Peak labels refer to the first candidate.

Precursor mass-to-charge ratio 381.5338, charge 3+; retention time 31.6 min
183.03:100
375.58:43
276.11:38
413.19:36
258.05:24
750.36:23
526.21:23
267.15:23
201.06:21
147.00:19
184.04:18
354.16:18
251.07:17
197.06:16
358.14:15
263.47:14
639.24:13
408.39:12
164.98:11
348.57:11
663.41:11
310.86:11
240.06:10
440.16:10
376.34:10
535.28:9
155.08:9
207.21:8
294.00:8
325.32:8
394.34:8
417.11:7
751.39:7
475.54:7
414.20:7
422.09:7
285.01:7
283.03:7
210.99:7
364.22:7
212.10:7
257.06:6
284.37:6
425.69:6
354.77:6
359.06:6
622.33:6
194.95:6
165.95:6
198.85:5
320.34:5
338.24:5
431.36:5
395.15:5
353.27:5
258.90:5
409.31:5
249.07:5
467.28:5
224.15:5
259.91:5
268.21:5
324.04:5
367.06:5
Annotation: 375.58 -> parent-H2O+++, 276.11 -> y2, 413.19 -> y3, 258.05 -> y2-H2O, 750.36 -> y6-NH3, 526.21 -> y4, 201.06 -> a2, 147.00 -> y1, 358.14 -> b3-H2O, 263.47 -> y4++, 639.24 -> y5, 207.21 -> y3++, 751.39 -> y6-NH3 iso1, 414.20 -> y3 iso1
Possible peptides:
* EVM[Oxidation]QLLHEK, 99%
Elemental formula: C49H83N13O16S
Precursor mass error: -0.5 ppm
Share of listed intensity explained: 37%
Protein match: Small ribosomal subunit protein uS2 (rpsB, D6GRX9)
Residues: 134-142
Protein's organism: Filifactor alocis
Measured neutral mass: 1141.580 Da
Residues the ladder does not order: E1-Q4

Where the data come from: Sample: Filifactor alocis. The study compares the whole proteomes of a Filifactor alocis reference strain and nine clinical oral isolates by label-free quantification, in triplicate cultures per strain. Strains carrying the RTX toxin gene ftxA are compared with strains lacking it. Sample details: material: cells; medium: fastidious anaerobe agar; time: 3 days; extract: tryptic digest (PreOmics iST). Protease: trypsin. Instrument: Orbitrap Fusion, HCD. Fragment tolerance: 0.5 m/z.